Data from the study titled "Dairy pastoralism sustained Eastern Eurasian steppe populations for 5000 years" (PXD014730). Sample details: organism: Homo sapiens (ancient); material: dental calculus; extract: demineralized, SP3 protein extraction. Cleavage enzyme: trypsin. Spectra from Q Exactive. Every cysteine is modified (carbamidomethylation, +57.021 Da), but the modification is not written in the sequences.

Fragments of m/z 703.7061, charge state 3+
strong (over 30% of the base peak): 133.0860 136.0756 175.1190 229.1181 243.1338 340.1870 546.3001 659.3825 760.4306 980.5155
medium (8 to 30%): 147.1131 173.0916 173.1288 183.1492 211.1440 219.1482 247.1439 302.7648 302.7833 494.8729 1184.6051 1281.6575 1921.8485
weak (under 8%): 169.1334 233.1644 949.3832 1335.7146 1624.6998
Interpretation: FVLEPLEPGFGYTLGNSLR, probability 90%
Modified residues: none
Elemental formula: C99H149N23O28
Calculated mass: 2108.0942 Da
Precursor mass error: +1.1 ppm
Share of listed intensity explained: 74%
Cleavages seen: 8 of 18
Measured neutral mass: 2108.096 Da
Ions assigned: 136.08 (imm Y), 175.12 (y1), 183.15 (internal PL-CO), 211.14 (internal PL), 219.15 (a2), 243.13 (internal LE), 247.14 (b2), 340.19 (internal LEP), 546.30 (y5), 659.38 (y6), 760.43 (y7), 980.52 (y9), 1184.61 (y11), 1281.66 (y12)